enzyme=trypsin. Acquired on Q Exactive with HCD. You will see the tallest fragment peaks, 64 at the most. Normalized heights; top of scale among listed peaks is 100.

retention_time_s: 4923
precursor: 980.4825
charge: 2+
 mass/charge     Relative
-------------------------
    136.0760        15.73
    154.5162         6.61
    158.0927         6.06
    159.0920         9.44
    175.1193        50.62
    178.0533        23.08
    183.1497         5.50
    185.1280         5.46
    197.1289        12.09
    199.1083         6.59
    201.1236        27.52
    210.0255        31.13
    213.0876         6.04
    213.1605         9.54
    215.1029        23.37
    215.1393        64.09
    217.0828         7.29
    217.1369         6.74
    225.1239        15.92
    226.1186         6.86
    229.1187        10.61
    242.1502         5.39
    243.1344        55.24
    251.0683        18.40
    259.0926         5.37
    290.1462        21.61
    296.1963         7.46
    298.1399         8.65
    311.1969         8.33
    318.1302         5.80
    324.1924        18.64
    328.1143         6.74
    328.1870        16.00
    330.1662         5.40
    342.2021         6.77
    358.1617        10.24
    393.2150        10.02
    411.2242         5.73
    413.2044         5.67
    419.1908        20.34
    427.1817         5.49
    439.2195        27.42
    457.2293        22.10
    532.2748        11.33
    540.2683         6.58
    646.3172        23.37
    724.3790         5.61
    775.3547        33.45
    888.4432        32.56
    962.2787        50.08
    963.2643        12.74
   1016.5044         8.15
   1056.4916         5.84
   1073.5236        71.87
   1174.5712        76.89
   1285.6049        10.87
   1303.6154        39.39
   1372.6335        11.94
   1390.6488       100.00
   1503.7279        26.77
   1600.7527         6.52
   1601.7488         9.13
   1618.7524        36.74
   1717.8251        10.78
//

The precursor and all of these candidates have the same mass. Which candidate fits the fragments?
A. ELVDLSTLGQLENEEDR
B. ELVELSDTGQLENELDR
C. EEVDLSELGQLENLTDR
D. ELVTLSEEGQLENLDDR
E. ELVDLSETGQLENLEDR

ELVDLSETGQLENLEDR, labeled E. Matched b and y ions per candidate: 11 for A, 13 for B, 4 for C, 6 for D and 18 for E.

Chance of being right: 0.99
Annotated peaks:
y1-NH3: 158.09
y1: 175.12
int. LS: 201.12
int. LV: 213.16
int. VD: 215.10
a2: 215.14
int. SE: 217.08
b2-H2O: 225.12
int. DL: 229.12
int. QL: 242.15
b2: 243.13
y2: 290.15
int. SET: 318.13
b3-H2O: 324.19
int. LVD: 328.19
int. LSE: 330.17
b3: 342.20
int. LED: 358.16
y3: 419.19
b4-H2O: 439.22
b4: 457.23
y4: 532.27
y5: 646.32
y6: 775.35
y7: 888.44
y8: 1016.50
y9-NH3: 1056.49
y9: 1073.52
y10: 1174.57
y11-H2O: 1285.60
y11: 1303.62
y12-H2O: 1372.63
y12: 1390.65
y13: 1503.73
y14-H2O: 1600.75
y14-H2O iso1: 1601.75
y14: 1618.75
y15: 1717.83